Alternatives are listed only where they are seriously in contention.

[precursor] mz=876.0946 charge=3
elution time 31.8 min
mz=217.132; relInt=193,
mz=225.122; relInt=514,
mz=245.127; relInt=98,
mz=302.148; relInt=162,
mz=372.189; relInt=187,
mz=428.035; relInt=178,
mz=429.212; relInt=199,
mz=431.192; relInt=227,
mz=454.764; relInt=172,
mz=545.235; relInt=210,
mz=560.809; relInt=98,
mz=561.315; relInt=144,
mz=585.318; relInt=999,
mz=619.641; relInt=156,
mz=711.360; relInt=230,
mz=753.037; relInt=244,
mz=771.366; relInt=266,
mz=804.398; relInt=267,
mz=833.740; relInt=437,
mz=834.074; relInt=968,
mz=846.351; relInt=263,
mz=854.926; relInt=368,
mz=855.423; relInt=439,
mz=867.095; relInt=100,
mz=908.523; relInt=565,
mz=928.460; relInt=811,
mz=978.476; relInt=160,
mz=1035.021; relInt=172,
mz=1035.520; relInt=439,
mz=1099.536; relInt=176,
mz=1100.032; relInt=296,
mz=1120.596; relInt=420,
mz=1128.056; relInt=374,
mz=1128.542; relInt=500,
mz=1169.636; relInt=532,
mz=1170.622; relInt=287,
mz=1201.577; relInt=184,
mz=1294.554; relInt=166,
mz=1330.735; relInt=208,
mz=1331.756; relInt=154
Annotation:
* 217.132 = int PF-CO
* 225.122 = b2
* 245.127 = int PF
* 302.148 = int PFG
* 372.189 = b3
* 429.212 = b4
* 431.192 = int PFGE
* 545.235 = int PFGEN
* 585.318 = y12++
* 711.360 = y14++
* 771.366 = b7
* 804.398 = y15++
* 833.740 = y23+++
* 834.074 = y23+++ isotope
* 854.926 = y16++
* 855.423 = y16++ isotope
* 928.460 = y17++
* 1035.021 = y19++
* 1099.536 = y20++
* 1100.032 = y20++ isotope
* 1128.056 = y21++
* 1169.636 = y12
* 1201.577 = y22++
Shortlist:
  [Formyl]-VPFGENVFTWHDPAALVGGGESRR (40%)
  something else (60%)

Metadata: The sample analysed here came from Caulobacter vibrioides NA1000. Conditions of this sample: strain: NA1000; material: cells; genotype: wild type; time: exponential phase; medium: PYE; extract: SCX fraction, IMAC phosphopeptide enrichment. The protease used was trypsin. Note that the data were acquired on Q Exactive with HCD fragmentation.